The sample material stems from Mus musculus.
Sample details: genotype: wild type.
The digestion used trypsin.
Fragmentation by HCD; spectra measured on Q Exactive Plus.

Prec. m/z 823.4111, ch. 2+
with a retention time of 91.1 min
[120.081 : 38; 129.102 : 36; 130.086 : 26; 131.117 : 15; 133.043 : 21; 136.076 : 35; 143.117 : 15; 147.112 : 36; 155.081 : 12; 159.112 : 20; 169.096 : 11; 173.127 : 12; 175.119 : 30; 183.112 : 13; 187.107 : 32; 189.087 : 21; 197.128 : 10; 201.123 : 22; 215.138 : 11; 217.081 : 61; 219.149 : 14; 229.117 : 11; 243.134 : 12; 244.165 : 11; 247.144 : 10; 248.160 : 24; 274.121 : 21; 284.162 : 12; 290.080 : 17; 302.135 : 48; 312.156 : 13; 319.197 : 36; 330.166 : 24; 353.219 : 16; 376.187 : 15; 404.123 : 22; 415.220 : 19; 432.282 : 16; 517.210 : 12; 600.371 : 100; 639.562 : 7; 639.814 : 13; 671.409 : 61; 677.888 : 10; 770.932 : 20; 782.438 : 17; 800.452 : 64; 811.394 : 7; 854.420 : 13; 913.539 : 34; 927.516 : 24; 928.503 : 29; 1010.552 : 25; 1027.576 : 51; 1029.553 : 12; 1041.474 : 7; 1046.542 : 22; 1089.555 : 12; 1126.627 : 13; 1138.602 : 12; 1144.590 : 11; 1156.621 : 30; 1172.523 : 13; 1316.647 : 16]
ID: SELC[Carbamidomethyl]ENLEAPALATK
Confidence: almost certain
Molecular formula: C69H116N18O26S | Calculated mass: 1644.8029 Da | Precursor error: +2.9 ppm | Cleavages seen: 12 of 14 | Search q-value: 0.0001 | Source protein: Metabotropic glutamate receptor 4 (Grm4, Q68EF4) | Location: 887-901 | Precursor neutral mass: 1644.808 Da | Order taken from the database: S1-E2, P10-A11
Explained peaks: 129.10 y1-H2O; 130.09 y1-NH3; 133.04 imm C(cam); 147.11 y1; 169.10 internal AP; 189.09 a2; 215.14 internal EL-CO; 217.08 b2; 243.13 internal EL; 248.16 y2; 274.12 internal LC[Carbamidomethyl]; 290.08 internal C[Carbamidomethyl]E; 312.16 b3-H2O; 319.20 y3; 330.17 b3; 353.22 internal APAL; 404.12 internal C[Carbamidomethyl]EN; 432.28 y4; 517.21 internal LC[Carbamidomethyl]EN; 600.37 y6; 671.41 y7; 782.44 y8-H2O; 800.45 y8; 913.54 y9; 1010.55 y10-NH3; 1027.58 y10; 1138.60 y11-H2O; 1156.62 y11; 1316.65 y12